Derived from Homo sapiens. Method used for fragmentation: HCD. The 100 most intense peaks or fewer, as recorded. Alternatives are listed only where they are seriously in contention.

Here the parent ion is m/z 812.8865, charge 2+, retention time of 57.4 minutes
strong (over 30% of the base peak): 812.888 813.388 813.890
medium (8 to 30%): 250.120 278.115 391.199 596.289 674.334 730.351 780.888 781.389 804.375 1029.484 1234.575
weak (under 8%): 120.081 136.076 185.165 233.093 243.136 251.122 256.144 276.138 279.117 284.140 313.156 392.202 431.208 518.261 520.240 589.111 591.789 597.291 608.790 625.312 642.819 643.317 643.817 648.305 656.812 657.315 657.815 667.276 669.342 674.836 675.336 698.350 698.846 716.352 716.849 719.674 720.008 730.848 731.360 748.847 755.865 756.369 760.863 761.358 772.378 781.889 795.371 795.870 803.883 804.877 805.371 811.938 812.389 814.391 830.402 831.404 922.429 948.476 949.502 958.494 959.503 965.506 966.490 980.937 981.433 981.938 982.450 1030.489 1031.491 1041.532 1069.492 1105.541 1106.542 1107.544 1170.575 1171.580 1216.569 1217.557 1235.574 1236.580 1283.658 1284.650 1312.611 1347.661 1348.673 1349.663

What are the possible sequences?
NYIEM[+15.9949]KPHPWFF
Conf.: 99%

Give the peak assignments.
120.081 [imm. F]; 136.076 [imm. Y]; 243.136 [int IE]; 250.120 [a2]; 251.122 [a2 13C]; 256.144 [int PW-CO]; 276.138 [int M[+15.9949]K]; 278.115 [b2]; 279.117 [b2 13C]; 284.140 [int PW]; 313.156 [y2]; 391.199 [b3]; 392.202 [b3 13C]; 431.208 [int PWF]; 520.240 [b4]; 596.289 [y4]; 597.291 [y4 13C]; 608.790 [y9-H2O++]; 648.305 [b10-NH3++]; 656.812 [b10++]; 657.315 [b10++ 13C]; 657.815 [b10++ 13C2]; 667.276 [b5]; 674.334 [y10++]; 674.836 [y10++ 13C]; 675.336 [y10++ 13C2]; 730.351 [b11++]; 730.848 [b11++ 13C]; 755.865 [y11++]; 756.369 [y11++ 13C]; 780.888 [precursor-CH4SO++]; 781.389 [precursor-CH4SO++ 13C]; 781.889 [precursor-CH4SO++ 13C2]; 795.371 [b6]; 803.883 [precursor-H2O++]; 804.375 [precursor-NH3++]; 804.877 [precursor-NH3++ 13C]; 812.888 [precursor++]; 813.388 [precursor++ 13C]; 813.890 [precursor++ 13C2]; 814.391 [precursor++ 13C3]; 830.402 [y6]; 831.404 [y6 13C]; 958.494 [y7]; 959.503 [y7 13C]; 1029.484 [b8]; 1030.489 [b8 13C]; 1031.491 [b8 13C2]; 1041.532 [y8-CH4SO]; 1105.541 [y8]; 1106.542 [y8 13C]; 1107.544 [y8 13C2]; 1170.575 [y9-CH4SO]; 1171.580 [y9-CH4SO 13C]; 1216.569 [y9-H2O]; 1217.557 [y9-NH3]; 1234.575 [y9]; 1235.574 [y9 13C]; 1236.580 [y9 13C2]; 1283.658 [y10-CH4SO]; 1312.611 [b10]; 1347.661 [y10]; 1348.673 [y10 13C]

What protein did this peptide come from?
Growth factor receptor-bound protein 2 (GRB2, P62993), residues 51 to 62.

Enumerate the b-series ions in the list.
b2, b3, b4, b5, b6, b8, b10 and b11.

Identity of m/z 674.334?
m/z 674.334 is y10++: the last 10 residues (IEMKPHPWFF), charge 2+.